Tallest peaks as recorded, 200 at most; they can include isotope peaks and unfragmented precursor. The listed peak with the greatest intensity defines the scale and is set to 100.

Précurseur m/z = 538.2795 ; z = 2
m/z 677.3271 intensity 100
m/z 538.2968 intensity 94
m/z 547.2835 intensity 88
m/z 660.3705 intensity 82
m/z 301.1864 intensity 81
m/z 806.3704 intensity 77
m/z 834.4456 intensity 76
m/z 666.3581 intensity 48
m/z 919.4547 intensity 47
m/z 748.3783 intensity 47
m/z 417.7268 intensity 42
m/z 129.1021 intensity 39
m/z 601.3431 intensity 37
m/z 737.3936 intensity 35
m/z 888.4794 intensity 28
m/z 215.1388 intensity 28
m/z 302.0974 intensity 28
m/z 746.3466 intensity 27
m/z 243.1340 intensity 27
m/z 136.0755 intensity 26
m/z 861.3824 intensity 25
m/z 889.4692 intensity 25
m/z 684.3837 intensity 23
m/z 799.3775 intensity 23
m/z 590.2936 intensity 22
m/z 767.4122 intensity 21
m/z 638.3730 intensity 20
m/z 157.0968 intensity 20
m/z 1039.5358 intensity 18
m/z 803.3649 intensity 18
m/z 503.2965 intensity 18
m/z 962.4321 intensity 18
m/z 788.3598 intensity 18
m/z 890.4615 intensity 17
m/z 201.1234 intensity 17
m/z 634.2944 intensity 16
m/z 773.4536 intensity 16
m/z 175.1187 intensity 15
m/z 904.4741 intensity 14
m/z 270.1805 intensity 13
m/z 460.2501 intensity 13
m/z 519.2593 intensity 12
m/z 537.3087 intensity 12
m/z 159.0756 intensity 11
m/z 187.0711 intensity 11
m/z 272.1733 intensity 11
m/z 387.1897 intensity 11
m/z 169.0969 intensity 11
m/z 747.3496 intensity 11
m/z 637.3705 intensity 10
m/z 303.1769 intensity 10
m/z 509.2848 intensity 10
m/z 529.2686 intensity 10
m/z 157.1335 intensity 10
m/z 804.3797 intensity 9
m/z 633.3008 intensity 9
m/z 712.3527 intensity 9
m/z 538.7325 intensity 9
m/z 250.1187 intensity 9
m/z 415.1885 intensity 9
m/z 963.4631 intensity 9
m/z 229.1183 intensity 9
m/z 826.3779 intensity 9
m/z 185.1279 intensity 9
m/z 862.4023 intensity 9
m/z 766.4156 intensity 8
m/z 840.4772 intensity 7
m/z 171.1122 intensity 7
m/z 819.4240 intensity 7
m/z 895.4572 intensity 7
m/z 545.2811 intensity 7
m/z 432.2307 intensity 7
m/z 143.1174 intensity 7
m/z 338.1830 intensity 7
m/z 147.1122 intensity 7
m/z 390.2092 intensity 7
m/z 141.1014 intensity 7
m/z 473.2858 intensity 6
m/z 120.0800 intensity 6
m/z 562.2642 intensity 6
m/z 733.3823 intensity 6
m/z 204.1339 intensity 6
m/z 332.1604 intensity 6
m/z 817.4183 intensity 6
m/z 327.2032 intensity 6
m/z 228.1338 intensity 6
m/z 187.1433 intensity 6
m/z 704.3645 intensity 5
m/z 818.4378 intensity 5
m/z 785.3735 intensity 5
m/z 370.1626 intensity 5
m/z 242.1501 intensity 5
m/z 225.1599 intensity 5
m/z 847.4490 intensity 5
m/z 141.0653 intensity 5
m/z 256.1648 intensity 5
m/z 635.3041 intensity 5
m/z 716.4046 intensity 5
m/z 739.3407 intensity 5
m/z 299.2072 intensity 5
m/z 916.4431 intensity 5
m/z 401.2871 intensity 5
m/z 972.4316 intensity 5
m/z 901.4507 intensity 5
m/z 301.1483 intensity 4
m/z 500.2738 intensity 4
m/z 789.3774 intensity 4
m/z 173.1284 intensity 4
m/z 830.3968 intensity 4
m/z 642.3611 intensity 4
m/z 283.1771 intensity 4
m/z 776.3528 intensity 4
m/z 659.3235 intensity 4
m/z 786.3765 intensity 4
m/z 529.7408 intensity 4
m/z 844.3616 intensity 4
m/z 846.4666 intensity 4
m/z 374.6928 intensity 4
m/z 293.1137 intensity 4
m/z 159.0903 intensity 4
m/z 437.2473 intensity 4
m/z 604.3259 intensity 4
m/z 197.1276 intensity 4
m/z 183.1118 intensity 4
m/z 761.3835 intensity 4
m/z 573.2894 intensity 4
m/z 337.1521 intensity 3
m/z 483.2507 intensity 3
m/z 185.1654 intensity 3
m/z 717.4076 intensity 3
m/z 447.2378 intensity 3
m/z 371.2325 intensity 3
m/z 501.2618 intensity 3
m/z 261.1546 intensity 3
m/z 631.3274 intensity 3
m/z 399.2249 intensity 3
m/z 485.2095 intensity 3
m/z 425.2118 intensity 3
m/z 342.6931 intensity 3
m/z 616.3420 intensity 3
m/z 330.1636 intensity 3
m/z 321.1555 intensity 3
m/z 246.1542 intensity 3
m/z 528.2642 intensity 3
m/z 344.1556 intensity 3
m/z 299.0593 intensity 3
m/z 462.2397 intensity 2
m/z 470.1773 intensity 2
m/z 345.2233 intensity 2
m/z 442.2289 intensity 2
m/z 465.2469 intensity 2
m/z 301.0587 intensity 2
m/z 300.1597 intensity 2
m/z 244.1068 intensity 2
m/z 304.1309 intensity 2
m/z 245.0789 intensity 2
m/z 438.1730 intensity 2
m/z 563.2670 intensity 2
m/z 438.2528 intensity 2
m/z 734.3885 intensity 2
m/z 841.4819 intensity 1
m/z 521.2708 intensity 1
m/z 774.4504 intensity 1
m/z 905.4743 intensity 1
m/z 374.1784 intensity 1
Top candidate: GVLESASMPGK
Estimated confidence: strong
Formula: C45H78N12O16S
Precursor error: +6.0 ppm
Bonds covered: 9 of 10
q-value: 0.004
Precursor neutral mass: 1074.544 Da
Stretches of unproven order: G1-V2
Fragment assignments:
ion	m/z
a2	129.1021
y1	147.1122
b2	157.0968
y2	204.1339
b3	270.1805
y3-H2O	283.1771
y3	301.1864
y7-H2O^2+	330.1636
b4	399.2249
y4	432.2307
y5	519.2593
precursor-H2O^2+	529.2686
y6	590.2936
y7	677.3271
y8-H2O	788.3598
y8	806.3704
y9-H2O	901.4507
y9	919.4547

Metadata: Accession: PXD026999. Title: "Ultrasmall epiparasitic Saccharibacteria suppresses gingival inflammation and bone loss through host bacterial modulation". This one is from Schaalia odontolytica. The study asks how association with the ultrasmall epibiont Saccharibacteria (TM7) changes its host bacterium Schaalia odontolytica XH001 and its ability to induce periodontal inflammation. Cell wall proteomes of XH001 cultures with and without the TM7 epibiont (5 biological replicates each) were compared by nanoLC-MS/MS. Sample details: material: cell wall; medium: brain heart infusion (BHI) broth; time: 24 h growth; extract: mutanolysin-released cell wall proteins. The peptides come from proteins digested with trypsin. Instrument | Orbitrap Fusion.